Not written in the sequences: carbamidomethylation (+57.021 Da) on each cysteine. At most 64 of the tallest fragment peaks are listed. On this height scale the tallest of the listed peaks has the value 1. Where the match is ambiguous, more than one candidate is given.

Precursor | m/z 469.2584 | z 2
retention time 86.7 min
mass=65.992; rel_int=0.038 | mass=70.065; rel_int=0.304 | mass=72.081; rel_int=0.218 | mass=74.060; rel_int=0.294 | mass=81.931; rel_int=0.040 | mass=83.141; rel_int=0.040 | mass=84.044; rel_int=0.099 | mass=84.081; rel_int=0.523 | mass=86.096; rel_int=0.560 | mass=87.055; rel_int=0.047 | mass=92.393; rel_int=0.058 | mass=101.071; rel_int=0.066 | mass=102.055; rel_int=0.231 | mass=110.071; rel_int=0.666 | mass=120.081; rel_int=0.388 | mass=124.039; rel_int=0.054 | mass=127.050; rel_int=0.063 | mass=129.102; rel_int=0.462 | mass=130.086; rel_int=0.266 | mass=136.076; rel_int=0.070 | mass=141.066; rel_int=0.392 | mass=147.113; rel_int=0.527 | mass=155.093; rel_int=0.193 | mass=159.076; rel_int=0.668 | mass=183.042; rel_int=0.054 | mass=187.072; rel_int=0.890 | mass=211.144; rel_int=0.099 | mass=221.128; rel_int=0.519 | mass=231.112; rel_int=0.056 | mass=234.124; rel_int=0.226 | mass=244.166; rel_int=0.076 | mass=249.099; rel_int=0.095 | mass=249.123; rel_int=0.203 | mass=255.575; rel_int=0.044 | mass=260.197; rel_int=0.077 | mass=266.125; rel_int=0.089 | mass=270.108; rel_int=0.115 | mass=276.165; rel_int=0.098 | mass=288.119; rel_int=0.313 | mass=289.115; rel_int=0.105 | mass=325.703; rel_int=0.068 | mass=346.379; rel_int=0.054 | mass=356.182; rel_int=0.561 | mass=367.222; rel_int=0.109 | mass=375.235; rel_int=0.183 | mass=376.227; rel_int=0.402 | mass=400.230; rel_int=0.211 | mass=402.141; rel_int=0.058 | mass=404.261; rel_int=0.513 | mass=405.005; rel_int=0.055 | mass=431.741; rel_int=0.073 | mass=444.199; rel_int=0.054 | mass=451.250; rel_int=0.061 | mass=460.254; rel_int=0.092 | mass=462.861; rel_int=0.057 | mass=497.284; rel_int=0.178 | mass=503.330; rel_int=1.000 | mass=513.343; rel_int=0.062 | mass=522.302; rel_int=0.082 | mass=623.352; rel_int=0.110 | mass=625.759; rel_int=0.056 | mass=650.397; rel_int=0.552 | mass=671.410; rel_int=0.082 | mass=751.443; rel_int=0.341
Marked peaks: 147.113 -> y_1, 404.261 -> y_3, 503.330 -> y_4, 650.397 -> y_5, 325.703 -> y_5++, 751.443 -> y_6, 376.227 -> y_6++, 187.072 -> b_2, 288.119 -> b_3, 129.102 -> y_1-H2O, 130.086 -> y_1-NH3, 367.222 -> y_6-H2O++, 431.741 -> y_7-H2O++, 270.108 -> b_3-H2O, 159.076 -> a_2, 460.254 -> precursor-H2O++, 221.128 -> TF-CO internal, 231.112 -> TF-H2O internal, 249.123 -> TF internal, 72.081 -> immonium V, 74.060 -> immonium T, 84.044 -> immonium E-H2O, 84.081 -> immonium K-NH3, 102.055 -> immonium E, 120.081 -> immonium F
Call: GETFVTRK
Reliability: high
Modified residues: none
Calculated mass: 936.5029 Da
Precursor error: -0.7 ppm
Matched intensity: 62%
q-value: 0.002
Source protein: GDP-mannose 4,6-dehydratase (gmd, A0ABD6HI03)
Location: 195-202
Protein's organism: Helicobacter pylori

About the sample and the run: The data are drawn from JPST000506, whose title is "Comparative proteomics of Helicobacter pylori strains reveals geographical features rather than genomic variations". Sample conditions: organism: Helicobacter pylori. The proteins were cleaved with trypsin.